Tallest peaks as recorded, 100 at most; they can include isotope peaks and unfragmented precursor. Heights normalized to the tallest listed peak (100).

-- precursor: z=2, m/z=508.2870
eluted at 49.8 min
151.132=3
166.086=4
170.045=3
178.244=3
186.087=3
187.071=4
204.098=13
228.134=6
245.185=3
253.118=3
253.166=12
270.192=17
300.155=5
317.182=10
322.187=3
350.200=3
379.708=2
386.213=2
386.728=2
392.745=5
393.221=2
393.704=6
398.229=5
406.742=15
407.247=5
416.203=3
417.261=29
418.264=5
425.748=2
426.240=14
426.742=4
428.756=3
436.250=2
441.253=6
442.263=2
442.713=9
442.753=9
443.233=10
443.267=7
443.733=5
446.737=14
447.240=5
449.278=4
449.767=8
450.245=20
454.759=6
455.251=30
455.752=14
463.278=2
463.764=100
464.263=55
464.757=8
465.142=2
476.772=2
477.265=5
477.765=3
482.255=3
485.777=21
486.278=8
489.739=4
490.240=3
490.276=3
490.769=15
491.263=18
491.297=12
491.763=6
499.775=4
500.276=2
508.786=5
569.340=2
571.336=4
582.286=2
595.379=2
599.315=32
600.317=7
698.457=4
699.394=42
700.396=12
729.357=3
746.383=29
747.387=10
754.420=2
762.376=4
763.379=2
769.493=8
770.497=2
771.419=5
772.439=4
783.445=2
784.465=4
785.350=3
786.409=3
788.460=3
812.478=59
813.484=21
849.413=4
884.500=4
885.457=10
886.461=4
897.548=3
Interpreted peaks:
186.087 → y2-H2O
187.071 → y2-NH3
204.098 → y2
228.134 → LN internal
253.166 → b2-NH3
270.192 → b2
300.155 → y3-NH3
317.182 → y3
350.200 → b6++
398.229 → b7-NH3++
406.742 → b7++
407.247 → b7++ M+1
417.261 → b3
418.264 → b3 M+1
443.233 → y8-NH3++
443.733 → y8-NH3++ M+1
454.759 → b8-H2O++
455.251 → b8-NH3++
455.752 → b8-NH3++ M+1
463.764 → b8++
464.263 → b8++ M+1
499.775 → prec-NH3++
500.276 → prec-NH3++ M+1
571.336 → b5
582.286 → y6-NH3
599.315 → y6
600.317 → y6 M+1
699.394 → b6
700.396 → b6 M+1
729.357 → y7-NH3
746.383 → y7
747.387 → y7 M+1
812.478 → b7
813.484 → b7 M+1
885.457 → y8-NH3
886.461 → y8-NH3 M+1
Top candidate: LRFPGQLNA 0.99
Calculated mass: 1014.5611 Da
Residues the ladder does not order: L1-R2, P4-G5
Probably co-isolated: VM(ox)APRTVLL, 2+, precursor 508.30. Ions: y2 245.185, y6 698.457, y7 769.493, b7 771.419, b8 884.500

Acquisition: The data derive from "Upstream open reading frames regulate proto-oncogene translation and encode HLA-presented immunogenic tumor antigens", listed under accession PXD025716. The sample analysed here came from Homo sapiens. Conditions of this sample: material: CD34-enriched hematopoietic progenitor cells from mobilized blood; clinical group: benign (no hematological malignancy); extract: HLA class I peptides (W6/32 immunoaffinity); method: nano-LC-MS/MS, Orbitrap Fusion Lumos, CID, positive. The spectra come from peptides that were not subjected to protease digestion. Fragmentation type: CID.